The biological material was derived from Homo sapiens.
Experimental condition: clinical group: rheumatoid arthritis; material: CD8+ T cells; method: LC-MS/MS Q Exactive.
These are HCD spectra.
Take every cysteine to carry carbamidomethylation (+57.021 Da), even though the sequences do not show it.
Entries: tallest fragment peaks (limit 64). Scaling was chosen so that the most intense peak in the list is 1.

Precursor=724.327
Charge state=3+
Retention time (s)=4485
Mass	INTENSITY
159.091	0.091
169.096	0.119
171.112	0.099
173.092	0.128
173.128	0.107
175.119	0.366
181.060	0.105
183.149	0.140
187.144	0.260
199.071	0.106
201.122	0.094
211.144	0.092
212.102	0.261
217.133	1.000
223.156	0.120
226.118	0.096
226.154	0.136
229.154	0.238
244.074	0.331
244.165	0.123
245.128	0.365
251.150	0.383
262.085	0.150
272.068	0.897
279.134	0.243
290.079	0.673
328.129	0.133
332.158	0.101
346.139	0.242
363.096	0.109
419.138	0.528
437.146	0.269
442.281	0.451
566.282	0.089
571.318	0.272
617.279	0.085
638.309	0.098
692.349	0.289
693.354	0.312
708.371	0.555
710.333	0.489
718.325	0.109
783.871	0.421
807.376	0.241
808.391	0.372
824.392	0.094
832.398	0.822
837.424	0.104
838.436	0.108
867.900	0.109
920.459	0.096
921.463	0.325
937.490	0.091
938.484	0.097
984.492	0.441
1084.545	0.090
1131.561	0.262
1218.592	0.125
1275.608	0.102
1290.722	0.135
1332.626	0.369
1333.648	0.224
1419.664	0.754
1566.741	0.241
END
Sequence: ECFAPFSGGSFFEHEGRPL
Reliability: 99%
Could also be: none in contention
Explained intensity: 62%
Protein: Transforming growth factor beta-1-induced transcript 1 protein (TGFB1I1, O43294)
Location: 374-392
Organism: Homo sapiens
Peak labels:
* 217.133 = PF-CO internal
* 272.068 = b2-H2O+
* 832.398 = y15++
* 1419.664 = y13+
* 290.079 = b2+
* 708.371 = y6+
* 419.138 = b3-H2O+
* 710.333 = y13++
* 442.281 = y4+
* 984.492 = y8+
* 783.871 = y14++
* 1332.626 = y12+
* 245.128 = PF internal
* 571.318 = y5+
* 437.146 = b3+
* 1131.561 = y9+
* 1566.741 = y14+
* 229.154 = y2+
* 262.085 = a2+
* 1218.592 = y10+
* 169.096 = AP internal
* 718.325 = precursor-H2O+++
* 867.900 = y16++
* 837.424 = y7+
* 1275.608 = y11+
* 332.158 = PFS internal
* 638.309 = y11++
* 211.144 = y2-H2O+
* 566.282 = y9++